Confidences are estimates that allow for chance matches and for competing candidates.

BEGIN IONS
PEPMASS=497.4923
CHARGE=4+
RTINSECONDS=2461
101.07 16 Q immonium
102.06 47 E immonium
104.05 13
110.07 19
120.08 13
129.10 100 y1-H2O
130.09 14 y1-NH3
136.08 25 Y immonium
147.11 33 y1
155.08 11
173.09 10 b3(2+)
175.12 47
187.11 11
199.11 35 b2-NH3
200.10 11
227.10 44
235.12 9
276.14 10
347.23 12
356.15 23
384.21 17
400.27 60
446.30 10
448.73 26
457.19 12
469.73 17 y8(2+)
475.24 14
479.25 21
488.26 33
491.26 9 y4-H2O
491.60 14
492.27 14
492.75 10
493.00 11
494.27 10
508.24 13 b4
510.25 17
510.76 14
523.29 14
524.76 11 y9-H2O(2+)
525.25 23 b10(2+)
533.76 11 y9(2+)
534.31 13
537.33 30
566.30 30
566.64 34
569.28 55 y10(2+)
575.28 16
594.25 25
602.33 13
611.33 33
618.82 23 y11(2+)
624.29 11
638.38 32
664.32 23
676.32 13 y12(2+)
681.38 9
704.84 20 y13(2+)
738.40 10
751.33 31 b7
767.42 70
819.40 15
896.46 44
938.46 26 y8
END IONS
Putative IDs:
* SKEYAGDVAQN[Deamidated]AKDYAQK (confidence 90%)
* SKEYAGDVAQNAKDYAQ[Deamidated]K (confidence 5%)
Positional isomers that this scan does not fully resolve.
Modified residues: deamidation on N11 | Elemental formula: C85H131N23O32 | Theoretical neutral mass: 1985.9330 Da | Bond coverage: 9 of 17 | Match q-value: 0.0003 | Observed mass: 1985.940 Da

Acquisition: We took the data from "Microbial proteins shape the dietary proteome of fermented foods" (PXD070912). Sample details: material: tempeh; extract: SDS lysate, S-Trap tryptic peptides. The proteins had been digested by trypsin. Acquired on Orbitrap Exploris 480 with HCD.